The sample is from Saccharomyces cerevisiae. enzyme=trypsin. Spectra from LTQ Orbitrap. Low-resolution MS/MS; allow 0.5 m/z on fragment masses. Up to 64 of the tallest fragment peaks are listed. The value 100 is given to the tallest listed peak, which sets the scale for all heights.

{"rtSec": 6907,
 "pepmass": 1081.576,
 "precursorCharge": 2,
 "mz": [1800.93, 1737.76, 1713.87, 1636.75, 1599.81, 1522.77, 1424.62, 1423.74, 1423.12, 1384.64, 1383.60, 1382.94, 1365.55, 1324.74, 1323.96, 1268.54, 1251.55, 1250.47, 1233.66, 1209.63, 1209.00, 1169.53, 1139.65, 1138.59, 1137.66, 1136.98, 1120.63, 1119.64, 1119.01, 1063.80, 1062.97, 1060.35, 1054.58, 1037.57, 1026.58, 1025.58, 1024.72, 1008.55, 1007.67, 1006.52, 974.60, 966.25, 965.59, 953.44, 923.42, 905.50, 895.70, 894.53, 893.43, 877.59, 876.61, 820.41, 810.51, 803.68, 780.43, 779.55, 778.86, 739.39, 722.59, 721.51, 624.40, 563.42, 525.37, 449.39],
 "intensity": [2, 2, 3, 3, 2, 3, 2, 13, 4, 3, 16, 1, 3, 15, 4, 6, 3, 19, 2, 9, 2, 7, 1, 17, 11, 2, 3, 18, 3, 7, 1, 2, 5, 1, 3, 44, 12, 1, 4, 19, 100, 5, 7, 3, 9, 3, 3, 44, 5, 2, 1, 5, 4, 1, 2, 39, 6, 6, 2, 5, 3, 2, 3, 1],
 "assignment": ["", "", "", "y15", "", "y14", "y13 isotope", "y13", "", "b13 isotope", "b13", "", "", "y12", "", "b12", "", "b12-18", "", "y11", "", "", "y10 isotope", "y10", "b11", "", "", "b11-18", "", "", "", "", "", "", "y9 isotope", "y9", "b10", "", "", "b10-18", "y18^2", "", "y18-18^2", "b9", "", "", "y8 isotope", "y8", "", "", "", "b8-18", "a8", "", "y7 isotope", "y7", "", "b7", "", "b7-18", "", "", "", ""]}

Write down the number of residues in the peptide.
The peptide has 20 residues.

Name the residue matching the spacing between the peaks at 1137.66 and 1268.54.
gap=130.88; residue=methionine (M); residue mass=131.04

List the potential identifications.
{"TIPITNVVDAIMDPLNSSQK(+6)": "confident, 99%"}

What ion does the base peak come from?
m/z 974.60 is identified as y18^2, representing the last 18 residues (PITNVVDAIMDPLNSSQK), charge 2+.

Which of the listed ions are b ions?
b7, b9, b10, b11, b12 and b13.

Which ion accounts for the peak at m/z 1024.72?
The signal at m/z 1024.72 is annotated b10: the first 10 residues (TIPITNVVDA), charge 1+.